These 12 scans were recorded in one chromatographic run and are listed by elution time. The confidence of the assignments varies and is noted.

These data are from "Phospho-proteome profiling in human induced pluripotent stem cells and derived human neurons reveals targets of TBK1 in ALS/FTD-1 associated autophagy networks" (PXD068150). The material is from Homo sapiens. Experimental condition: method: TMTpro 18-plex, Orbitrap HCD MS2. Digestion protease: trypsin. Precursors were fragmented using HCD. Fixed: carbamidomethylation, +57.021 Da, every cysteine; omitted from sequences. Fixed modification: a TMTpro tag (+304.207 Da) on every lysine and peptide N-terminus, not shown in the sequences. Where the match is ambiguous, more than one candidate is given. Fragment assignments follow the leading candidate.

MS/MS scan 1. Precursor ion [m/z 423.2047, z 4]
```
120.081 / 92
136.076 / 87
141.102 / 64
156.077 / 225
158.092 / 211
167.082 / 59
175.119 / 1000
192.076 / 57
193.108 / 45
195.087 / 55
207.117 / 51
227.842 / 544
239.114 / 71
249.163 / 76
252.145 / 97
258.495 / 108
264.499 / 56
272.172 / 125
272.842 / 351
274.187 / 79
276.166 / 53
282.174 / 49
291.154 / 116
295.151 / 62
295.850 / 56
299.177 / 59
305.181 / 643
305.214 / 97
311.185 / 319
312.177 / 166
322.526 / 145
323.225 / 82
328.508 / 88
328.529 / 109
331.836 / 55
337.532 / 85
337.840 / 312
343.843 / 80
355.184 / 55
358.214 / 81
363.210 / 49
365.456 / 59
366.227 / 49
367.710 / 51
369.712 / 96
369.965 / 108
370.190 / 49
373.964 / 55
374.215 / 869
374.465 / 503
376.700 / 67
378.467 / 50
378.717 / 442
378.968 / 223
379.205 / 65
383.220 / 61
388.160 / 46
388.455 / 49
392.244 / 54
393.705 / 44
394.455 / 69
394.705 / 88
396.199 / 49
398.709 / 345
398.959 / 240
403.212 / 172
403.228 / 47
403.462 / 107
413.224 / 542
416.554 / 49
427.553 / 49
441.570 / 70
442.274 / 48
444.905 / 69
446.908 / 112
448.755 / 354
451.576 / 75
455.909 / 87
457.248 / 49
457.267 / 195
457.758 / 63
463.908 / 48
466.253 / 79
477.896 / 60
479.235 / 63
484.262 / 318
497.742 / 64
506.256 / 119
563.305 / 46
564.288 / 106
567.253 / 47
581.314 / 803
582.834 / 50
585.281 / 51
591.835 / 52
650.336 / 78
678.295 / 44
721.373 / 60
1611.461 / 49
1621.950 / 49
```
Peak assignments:
y1 +R 175.119
y2 +H 312.177
y3 +T 413.224
y3^2+ 207.117
y4 +A 484.262
y5 +P 581.314
b1 +S 392.244
b4^3+ +RS(ph)R 291.154
y1-17 158.092
y2-17 295.151
y3-17 396.199
y4-18 466.253
y5-18 563.305
y5-17 564.288
y6-98 650.336
y7-98 721.373
b6-98^2+ 506.256
prec-98^4+ 398.709
tag ion 305.214
prec-98^4+ iso1 398.959
Peptide call: SRS(ph)RAS(ph)PATHR [0.75]; alternatively S(ph)RSRAS(ph)PATHR [0.20]
The fragments leave the site open.

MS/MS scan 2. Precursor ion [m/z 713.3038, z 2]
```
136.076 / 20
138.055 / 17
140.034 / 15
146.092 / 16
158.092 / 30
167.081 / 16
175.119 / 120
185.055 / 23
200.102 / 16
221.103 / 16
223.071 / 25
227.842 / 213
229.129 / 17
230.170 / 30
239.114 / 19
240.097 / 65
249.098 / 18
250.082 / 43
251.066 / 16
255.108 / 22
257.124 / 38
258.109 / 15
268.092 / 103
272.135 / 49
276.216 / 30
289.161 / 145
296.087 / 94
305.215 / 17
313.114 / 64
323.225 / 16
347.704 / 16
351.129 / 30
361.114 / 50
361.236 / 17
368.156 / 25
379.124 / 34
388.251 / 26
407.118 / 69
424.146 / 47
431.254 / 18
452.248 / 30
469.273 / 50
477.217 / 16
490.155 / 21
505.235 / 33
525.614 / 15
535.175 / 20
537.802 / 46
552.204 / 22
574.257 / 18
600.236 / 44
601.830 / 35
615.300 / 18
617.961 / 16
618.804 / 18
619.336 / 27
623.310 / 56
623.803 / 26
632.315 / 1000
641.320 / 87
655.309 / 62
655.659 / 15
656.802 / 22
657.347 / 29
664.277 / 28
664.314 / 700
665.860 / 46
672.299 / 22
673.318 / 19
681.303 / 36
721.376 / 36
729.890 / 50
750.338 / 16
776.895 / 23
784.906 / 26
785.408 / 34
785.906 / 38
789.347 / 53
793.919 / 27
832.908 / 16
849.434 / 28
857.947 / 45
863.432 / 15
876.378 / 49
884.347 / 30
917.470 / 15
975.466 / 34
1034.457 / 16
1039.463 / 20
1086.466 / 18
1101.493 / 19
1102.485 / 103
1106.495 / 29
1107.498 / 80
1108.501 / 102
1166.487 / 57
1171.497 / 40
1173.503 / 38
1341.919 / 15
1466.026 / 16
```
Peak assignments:
y1 +R 175.119
y2 +N 289.161
y4 +SE 505.235
b1 +M(ox) 452.248
y1-17 158.092
y2-17 272.135
y5-98 574.257
y8-98 789.347
y9-98 876.378
b4-64 619.336
b8-98 1039.463
prec-98^2+ 664.314
prec-64^2+ 681.303
tag ion 305.215
Peptide call: M(ox)SGSAS(ph)SENR [0.45]; alternatively M(ox)S(ph)GSASSENR [0.40]; alternatively M(ox)SGS(ph)ASSENR [0.10]
The fragments leave the site open.

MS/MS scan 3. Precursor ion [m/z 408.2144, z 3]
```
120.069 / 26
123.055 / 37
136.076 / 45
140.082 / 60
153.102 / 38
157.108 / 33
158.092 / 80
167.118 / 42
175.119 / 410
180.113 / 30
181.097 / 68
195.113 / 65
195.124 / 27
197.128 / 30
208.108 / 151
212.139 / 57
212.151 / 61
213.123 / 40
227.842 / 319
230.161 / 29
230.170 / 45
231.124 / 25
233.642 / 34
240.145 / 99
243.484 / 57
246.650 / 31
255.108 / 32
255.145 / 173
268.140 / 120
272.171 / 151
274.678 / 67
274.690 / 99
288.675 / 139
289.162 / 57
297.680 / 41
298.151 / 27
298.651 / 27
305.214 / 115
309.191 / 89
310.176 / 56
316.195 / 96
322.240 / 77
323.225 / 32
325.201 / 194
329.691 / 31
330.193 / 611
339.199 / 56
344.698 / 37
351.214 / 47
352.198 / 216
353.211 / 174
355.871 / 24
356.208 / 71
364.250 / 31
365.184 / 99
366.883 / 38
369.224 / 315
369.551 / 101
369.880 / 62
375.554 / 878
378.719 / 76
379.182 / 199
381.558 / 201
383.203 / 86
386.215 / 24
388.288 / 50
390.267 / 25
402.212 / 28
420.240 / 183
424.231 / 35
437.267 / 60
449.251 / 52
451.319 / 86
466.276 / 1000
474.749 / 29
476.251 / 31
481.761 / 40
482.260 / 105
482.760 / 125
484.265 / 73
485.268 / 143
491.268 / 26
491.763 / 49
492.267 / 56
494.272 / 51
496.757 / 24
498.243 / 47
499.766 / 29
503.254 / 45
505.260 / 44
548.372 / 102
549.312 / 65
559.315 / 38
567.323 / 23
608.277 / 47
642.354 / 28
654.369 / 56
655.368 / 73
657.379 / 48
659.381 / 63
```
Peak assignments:
y1 +R 175.119
y2 +P 272.171
y3 +P 369.224
y4 +P 466.276
y4^2+ 233.642
b1 +D 420.240
b2^2+ +R 288.675
b3^2+ +T(ph) 379.182
y1-18 157.108
y1-17 158.092
y2-17 255.145
y3-18 351.214
y3-17 352.198
y4-17 449.251
y5-98 549.312
y6-98^2+ 353.211
b2-17 559.315
b3-98 659.381
b3-98^2+ 330.193
b4-98^2+ 378.719
prec-98^3+ 375.554
prec-18^3+ 402.212
int PP-28 167.118
int PP 195.113
tag ion 305.214
Peptide call: DRT(ph)PPPR [0.99]
Elemental formula: C43[13C]7H85N14[15N]2O17P | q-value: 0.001

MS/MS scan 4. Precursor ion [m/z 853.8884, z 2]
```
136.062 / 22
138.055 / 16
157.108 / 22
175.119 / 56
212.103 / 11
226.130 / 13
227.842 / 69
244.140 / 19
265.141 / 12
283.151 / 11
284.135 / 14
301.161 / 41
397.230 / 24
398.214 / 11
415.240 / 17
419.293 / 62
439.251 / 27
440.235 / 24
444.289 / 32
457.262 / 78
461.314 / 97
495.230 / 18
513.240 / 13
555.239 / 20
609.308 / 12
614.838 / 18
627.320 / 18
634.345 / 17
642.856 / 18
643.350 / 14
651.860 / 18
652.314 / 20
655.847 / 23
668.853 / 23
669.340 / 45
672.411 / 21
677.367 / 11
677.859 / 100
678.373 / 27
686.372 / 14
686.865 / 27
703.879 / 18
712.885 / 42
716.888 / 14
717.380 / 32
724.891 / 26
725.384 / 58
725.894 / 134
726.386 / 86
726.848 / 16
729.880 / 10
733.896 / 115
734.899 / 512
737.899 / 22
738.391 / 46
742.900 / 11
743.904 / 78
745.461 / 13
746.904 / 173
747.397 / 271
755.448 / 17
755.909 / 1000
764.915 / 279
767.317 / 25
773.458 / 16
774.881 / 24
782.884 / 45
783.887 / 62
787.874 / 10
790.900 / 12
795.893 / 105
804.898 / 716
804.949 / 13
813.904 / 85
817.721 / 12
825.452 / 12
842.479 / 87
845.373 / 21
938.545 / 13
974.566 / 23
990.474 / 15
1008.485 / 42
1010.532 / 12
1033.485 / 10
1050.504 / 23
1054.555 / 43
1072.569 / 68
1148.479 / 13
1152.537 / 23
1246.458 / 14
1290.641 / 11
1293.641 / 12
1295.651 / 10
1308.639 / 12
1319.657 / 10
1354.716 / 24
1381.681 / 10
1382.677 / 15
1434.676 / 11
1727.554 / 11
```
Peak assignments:
y1 +R 175.119
y4 +RGS(ph) 555.239
y6 +PD 767.317
y10 1246.458
b1 +R 461.314
b3 +PN 672.411
b4 +T 773.458
b7 +S(ph)PD 1152.537
b8 +R 1308.639
y1-18 157.108
y2-98 244.140
y3-98 301.161
y4-98 457.262
y6-98 669.340
y10-98 1148.479
b4-18 755.448
b5-98 842.479
b7-98 1054.555
b9-98^2+ 634.345
b10-98 1434.676
a4 745.461
prec-98^2+ 804.898
prec-17^2+ 845.373
Peptide call: RPNTS(ph)PDRGS(ph)R [0.98]
Elemental formula: C56[13C]7H110N22[15N]2O27P2 | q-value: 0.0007

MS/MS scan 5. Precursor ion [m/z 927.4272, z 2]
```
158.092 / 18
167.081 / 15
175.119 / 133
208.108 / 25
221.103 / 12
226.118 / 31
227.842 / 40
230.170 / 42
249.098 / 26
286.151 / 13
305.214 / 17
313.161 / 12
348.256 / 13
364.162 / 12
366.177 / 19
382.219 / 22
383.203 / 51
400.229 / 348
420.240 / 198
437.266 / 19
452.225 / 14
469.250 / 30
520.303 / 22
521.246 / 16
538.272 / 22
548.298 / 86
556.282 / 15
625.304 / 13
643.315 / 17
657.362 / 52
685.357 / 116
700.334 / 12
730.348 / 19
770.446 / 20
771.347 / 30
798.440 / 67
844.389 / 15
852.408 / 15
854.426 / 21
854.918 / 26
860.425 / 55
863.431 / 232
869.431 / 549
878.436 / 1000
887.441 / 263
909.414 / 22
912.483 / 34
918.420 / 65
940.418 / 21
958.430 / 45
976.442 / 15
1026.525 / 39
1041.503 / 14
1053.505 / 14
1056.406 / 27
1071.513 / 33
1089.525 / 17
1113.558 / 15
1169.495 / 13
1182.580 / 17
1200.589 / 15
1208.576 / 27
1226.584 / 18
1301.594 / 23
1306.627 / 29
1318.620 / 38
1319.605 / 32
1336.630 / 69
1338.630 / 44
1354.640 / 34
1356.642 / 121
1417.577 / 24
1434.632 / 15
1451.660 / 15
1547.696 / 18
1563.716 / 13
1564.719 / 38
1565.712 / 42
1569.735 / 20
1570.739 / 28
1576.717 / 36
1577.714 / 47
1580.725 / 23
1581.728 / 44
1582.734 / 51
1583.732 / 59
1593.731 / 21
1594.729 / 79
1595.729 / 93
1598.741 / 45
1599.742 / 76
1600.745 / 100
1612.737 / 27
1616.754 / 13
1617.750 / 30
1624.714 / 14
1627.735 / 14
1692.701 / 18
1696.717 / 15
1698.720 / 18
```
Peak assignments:
y1 +R 175.119
y3 +PQ 400.229
y9 1056.406
y10 +L 1169.495
b1 +D 420.240
b2 +Q 548.298
b3 +H 685.357
b4 +L 798.440
b5 +N 912.483
b6 +N 1026.525
b7 +S 1113.558
b8 +S 1200.589
y1-17 158.092
y2-17 286.151
y3-18 382.219
y3-17 383.203
y4-98 469.250
y5-98 556.282
y6-98 643.315
y7-98 730.348
y8-98 844.389
y9-98 958.430
y10-98 1071.513
y11-98 1208.576
y12-98 1336.630
y12-17 1417.577
b8-18 1182.580
b10-98 1356.642
a2 520.303
a3 657.362
a4 770.446
prec-98^2+ 878.436
prec-18^2+ 918.420
int PQ 226.118
tag ion 305.214
Peptide call: DQHLNNSSSS(ph)PQR [0.98]
Elemental formula: C65[13C]7H118N23[15N]2O30P

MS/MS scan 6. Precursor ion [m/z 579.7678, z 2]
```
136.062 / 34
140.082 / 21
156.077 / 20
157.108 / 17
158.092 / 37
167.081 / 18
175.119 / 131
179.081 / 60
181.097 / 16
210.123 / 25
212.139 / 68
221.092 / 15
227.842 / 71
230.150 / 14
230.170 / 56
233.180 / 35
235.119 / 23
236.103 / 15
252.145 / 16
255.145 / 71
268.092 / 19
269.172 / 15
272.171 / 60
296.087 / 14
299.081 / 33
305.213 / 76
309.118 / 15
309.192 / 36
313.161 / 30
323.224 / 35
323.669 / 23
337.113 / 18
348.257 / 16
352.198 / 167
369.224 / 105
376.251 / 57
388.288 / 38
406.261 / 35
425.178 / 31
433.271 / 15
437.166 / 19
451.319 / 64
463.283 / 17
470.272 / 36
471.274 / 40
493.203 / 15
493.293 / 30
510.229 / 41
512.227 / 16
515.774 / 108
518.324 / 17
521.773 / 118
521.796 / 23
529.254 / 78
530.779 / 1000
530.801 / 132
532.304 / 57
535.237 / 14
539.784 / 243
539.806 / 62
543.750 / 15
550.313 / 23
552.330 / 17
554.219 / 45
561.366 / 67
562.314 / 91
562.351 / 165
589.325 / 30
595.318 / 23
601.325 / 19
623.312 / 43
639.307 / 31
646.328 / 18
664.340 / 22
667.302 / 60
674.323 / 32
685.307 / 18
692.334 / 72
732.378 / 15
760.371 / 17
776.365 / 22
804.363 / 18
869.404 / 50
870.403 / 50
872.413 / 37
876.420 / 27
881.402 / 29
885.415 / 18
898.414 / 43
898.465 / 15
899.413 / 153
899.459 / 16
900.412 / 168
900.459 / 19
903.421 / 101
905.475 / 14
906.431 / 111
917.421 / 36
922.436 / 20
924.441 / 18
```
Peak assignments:
y1 +R 175.119
y2 +P 272.171
y3 +P 369.224
y4 +C 529.254
b1 +A 376.251
b2 +S 463.283
y1-18 157.108
y1-17 158.092
y2-17 255.145
y3-17 352.198
y4-17 512.227
y6-98 685.307
b3-98 532.304
b4-98 692.334
a1 348.257
prec-98^2+ 530.779
tag ion 305.213
Peptide call: ASS(ph)CPPR [0.95]
Elemental formula: C38[13C]7H77N12[15N]2O17PS | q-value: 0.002

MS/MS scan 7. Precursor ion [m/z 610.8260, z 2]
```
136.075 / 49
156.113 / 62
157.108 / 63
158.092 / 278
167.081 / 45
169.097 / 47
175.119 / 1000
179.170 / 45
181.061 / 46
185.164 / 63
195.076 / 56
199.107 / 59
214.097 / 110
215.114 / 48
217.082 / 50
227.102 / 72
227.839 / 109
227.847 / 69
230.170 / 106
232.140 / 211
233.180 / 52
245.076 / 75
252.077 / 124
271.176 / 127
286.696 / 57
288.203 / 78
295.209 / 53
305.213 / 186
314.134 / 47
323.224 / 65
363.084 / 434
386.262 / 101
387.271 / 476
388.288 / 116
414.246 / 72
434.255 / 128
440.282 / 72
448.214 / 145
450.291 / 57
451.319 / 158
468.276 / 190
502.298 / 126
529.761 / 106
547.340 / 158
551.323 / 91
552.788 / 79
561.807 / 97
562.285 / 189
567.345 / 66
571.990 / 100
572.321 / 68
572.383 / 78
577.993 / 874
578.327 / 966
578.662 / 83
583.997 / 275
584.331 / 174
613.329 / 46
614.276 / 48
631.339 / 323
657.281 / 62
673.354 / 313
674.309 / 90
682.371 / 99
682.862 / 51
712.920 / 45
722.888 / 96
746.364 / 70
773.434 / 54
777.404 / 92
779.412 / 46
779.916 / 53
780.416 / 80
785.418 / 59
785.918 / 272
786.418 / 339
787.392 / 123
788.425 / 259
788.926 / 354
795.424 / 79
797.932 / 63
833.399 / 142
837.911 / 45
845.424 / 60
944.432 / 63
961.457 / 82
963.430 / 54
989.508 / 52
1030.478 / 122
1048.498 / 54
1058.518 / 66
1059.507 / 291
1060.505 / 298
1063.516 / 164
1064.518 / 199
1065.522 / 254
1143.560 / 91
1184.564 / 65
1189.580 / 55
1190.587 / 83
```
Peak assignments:
y1 +R 175.119
y2 +G 232.140
y4 +SE 448.214
y6 +PE 674.309
y7 +L 787.392
b1 +E 434.255
b2 +L 547.340
b4 +PE 773.434
b6 +SE 989.508
y1-18 157.108
y1-17 158.092
y2-17 215.114
y6-17 657.281
tag ion 305.213
Peptide call: ELPESEGR [0.90]
Elemental formula: C45[13C]7H86N12[15N]2O19 | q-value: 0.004

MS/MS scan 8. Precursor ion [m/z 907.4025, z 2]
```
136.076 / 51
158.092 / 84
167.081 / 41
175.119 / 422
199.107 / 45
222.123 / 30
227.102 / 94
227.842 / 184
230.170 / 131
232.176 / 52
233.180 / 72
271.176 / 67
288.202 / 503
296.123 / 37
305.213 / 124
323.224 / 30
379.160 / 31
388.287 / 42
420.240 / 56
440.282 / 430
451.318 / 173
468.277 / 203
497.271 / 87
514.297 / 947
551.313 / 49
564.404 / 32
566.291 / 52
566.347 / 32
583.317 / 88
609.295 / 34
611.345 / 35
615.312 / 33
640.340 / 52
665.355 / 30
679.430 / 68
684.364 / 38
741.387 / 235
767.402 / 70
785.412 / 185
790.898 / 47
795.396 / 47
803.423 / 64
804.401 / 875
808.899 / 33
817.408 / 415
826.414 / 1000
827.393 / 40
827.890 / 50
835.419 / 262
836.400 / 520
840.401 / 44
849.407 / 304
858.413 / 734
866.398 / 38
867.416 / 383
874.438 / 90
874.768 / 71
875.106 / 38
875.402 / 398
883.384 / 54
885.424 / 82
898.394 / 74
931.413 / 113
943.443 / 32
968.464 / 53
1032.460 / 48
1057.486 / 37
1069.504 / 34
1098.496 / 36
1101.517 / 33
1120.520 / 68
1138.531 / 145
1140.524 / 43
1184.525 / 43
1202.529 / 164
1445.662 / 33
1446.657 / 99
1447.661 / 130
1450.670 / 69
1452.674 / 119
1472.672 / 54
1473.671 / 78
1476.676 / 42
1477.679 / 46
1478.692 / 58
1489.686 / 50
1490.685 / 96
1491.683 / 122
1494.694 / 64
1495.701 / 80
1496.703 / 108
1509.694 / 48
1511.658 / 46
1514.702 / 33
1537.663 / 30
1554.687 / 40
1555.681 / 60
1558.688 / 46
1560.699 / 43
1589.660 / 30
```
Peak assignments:
y1 +R 175.119
y2 +L 288.202
y4 +PE 514.297
y7 +TTS(ph) 883.384
b1 +Y 468.277
b2 +M(ox) 615.312
b5 +NSD 931.413
b6 +T 1032.460
y1-17 158.092
y2-17 271.176
y4-17 497.271
y5-98 583.317
y6-98 684.364
y7-98 785.412
y10-98 1101.517
b2-64 551.313
b3-64 665.355
b5-64 867.416
b6-64 968.464
b7-64 1069.504
b8-98 1202.529
a1 440.282
prec-98^2+ 858.413
prec-64^2+ 875.402
prec-18^2+ 898.394
Y immonium 136.076
tag ion 305.213
Peptide call: YM(ox)NSDTTS(ph)PELR [0.98]
Elemental formula: C66[13C]7H118N17[15N]2O30PS | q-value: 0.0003

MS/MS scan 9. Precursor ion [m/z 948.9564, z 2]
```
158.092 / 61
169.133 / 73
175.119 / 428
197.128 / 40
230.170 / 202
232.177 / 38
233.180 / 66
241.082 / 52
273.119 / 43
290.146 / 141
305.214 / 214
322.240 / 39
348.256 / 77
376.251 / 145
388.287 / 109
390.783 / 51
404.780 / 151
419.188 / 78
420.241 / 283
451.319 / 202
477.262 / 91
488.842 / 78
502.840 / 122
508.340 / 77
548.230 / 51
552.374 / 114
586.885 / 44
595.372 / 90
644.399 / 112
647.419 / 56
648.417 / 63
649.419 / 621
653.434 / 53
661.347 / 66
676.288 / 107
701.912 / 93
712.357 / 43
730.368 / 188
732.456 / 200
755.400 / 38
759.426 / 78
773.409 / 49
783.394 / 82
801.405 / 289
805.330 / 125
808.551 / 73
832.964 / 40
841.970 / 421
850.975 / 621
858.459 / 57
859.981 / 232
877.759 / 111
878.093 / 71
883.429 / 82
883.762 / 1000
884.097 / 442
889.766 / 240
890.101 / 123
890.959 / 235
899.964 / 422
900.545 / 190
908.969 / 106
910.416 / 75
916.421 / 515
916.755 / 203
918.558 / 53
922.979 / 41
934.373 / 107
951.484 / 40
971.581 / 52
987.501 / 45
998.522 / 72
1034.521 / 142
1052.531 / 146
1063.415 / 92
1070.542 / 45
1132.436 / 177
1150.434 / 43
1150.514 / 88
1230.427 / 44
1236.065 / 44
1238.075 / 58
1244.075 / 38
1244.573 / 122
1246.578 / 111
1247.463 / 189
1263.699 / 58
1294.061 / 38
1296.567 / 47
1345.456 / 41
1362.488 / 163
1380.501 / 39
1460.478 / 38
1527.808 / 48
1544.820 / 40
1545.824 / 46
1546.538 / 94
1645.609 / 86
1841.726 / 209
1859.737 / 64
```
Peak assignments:
y1 +K 451.319
y3 +PT 649.419
y6 +PAT(ph) 998.522
b1 +D 420.241
b2 +G 477.262
b4 +PS 661.347
y4-98 732.456
y6-98 900.545
y7-98 971.581
y7-17 1052.531
b5-98 730.368
b6-98 801.405
b9-98 1150.514
prec-98^2+ 899.964
tag ion 305.214
Peptide call: DGPSS(ph)APAT(ph)PTK [0.95]
Elemental formula: C63[13C]14H129N15[15N]4O31P2 | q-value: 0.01

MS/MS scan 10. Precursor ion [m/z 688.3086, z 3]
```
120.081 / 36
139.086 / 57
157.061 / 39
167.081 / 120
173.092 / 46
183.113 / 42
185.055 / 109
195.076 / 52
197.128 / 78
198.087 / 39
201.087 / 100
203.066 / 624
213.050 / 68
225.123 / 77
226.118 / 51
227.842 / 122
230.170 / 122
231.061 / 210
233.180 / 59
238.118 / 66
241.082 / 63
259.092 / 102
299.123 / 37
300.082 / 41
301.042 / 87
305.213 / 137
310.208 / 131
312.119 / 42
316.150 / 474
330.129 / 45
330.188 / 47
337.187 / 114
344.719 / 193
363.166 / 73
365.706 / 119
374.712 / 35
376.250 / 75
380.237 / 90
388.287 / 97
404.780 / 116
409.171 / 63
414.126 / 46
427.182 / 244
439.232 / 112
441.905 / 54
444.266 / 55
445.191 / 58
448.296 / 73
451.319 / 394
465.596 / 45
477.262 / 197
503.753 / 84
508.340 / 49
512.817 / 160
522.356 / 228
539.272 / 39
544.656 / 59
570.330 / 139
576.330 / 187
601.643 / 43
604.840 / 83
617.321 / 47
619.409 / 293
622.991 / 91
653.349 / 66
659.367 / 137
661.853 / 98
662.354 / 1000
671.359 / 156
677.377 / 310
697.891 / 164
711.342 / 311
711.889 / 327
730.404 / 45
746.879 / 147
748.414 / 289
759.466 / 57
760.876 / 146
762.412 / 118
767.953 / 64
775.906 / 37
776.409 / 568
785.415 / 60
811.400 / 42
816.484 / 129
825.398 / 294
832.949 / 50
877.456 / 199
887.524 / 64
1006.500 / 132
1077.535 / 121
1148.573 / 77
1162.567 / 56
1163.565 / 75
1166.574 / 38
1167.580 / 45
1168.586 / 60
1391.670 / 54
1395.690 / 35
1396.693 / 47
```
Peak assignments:
y2 +S(ph)D 301.042
y3 +L 414.126
b1 +A 376.250
b2^2+ +K 404.780
b3^2+ +S 448.296
b4^2+ +E 512.817
b5^2+ +D 570.330
b7^2+ +S(ph)D 711.342
b8^2+ +V 760.876
b9^2+ +E 825.398
y2-98 203.066
y3-98 316.150
y4-98 445.191
b6-98^2+ 604.840
b7-98^2+ 662.354
b8-98^2+ 711.889
b9-98^2+ 776.409
b10-98^2+ 832.949
tag ion 305.213
Peptide call: AKSEDS(ph)DVELS(ph)D [0.99]
Elemental formula: C67[13C]14H135N15[15N]4O38P2 | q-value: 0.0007

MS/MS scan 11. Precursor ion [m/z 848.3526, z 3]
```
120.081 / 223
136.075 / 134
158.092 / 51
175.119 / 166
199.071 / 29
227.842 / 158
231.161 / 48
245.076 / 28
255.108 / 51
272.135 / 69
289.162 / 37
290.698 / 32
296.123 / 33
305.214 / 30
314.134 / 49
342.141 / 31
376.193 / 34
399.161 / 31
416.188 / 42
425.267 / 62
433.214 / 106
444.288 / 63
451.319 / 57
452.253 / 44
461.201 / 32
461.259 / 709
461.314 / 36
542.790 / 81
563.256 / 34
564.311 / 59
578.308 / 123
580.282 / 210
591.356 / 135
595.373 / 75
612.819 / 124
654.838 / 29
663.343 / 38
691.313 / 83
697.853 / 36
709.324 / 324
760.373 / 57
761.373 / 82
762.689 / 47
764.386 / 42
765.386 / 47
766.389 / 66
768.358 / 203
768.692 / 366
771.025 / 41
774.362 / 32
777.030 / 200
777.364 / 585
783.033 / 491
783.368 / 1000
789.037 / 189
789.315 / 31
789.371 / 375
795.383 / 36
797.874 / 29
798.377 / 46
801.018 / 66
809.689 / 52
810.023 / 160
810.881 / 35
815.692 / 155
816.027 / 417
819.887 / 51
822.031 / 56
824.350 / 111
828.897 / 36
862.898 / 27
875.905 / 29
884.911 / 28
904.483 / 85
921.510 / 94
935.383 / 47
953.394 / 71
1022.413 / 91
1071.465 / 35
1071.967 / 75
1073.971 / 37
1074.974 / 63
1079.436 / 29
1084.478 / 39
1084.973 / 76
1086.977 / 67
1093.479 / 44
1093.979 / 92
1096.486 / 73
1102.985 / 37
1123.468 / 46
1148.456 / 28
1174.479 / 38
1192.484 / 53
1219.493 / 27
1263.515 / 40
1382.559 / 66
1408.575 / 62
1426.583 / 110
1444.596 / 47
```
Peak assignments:
y1 +R 175.119
y2 +N 289.162
y3 +S 376.193
y4 +G 433.214
y5 +F 580.282
y6 +E 709.324
y7 +D 824.350
y8 +E 953.394
b1 +R 461.314
b1^2+ 231.161
b5 921.510
b5^2+ 461.259
b6^2+ +Y 542.790
b7^2+ +A 578.308
y1-17 158.092
y2-17 272.135
y4-17 416.188
y5-17 563.256
y6-18 691.313
y8-18 935.383
y9-98 1022.413
y10-98 1123.468
b2-17 591.356
b5-17 904.483
b5-18^2+ 452.253
b8-98^2+ 612.819
b9-98^2+ 663.343
prec-98^3+ 815.692
int PTD-18 296.123
int PTD 314.134
int FPTD 461.201
F immonium 120.081
Y immonium 136.075
tag ion 305.214
prec-98^3+ iso1 816.027
Peptide call: RFPTDYAS(ph)TS(ph)EDEFGSNR [0.98]
Elemental formula: C96[13C]7H154N26[15N]2O43P2

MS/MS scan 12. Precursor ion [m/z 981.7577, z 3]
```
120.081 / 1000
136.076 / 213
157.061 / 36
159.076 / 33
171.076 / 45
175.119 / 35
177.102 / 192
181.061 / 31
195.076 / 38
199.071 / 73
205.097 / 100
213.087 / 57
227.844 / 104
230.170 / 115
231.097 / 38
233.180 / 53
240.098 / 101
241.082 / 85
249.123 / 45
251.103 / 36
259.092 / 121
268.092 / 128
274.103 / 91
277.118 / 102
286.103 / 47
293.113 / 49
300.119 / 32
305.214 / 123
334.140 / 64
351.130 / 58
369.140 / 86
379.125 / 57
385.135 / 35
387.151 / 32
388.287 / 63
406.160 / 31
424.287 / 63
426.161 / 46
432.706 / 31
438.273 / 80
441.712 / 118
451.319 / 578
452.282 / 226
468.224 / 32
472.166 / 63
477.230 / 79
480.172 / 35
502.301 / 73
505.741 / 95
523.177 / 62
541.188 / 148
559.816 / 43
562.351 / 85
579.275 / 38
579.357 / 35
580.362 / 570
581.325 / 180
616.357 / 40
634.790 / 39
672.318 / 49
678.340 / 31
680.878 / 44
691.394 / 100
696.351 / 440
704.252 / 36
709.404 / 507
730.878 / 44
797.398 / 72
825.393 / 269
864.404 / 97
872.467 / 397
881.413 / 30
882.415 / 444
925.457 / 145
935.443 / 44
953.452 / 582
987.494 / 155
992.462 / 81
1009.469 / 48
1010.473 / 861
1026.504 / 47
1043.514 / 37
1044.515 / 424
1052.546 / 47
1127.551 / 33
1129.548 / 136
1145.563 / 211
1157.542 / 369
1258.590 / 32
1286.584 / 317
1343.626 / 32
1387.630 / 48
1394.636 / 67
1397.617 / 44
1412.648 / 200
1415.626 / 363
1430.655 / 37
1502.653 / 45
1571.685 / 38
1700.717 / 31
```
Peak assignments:
y1 +K 451.319
y2 +E 580.362
y3 +E 709.404
y4 +Y 872.467
y5 +D 987.494
y6 +G 1044.515
y7 +T 1145.563
b1 +F 452.282
b2 +E 581.325
b3 +D 696.351
b4 +E 825.393
b5 +G 882.415
b6 +A 953.452
b7 +G 1010.473
b8 +F 1157.542
b9 +E 1286.584
b10 +E 1415.626
b11 +S 1502.653
y2-18 562.351
y3-18 691.394
y6-18 1026.504
y7-18 1127.551
y9-98 1343.626
y9-98^2+ 672.318
y10-98 1430.655
b3-18 678.340
b5-18 864.404
b6-18 935.443
b7-18 992.462
b10-18 1397.617
b12-98 1571.685
b13-98 1700.717
a1 424.287
a4 797.398
a6 925.457
a8 1129.548
a9 1258.590
a10 1387.630
int TG 159.076
int GF-28 177.102
int GF 205.097
int ET-18 213.087
int ET 231.097
int EE-18 241.082
int FE-28 249.123
int EE 259.092
int TGD 274.103
int FE 277.118
int YE 293.113
int GFE 334.140
int FEE 406.160
F immonium 120.081
Y immonium 136.076
tag ion 305.214
Peptide call: FEDEGAGFEESS(ph)ETGDYEEK [0.95]
Elemental formula: C111[13C]14H182N23[15N]4O52P | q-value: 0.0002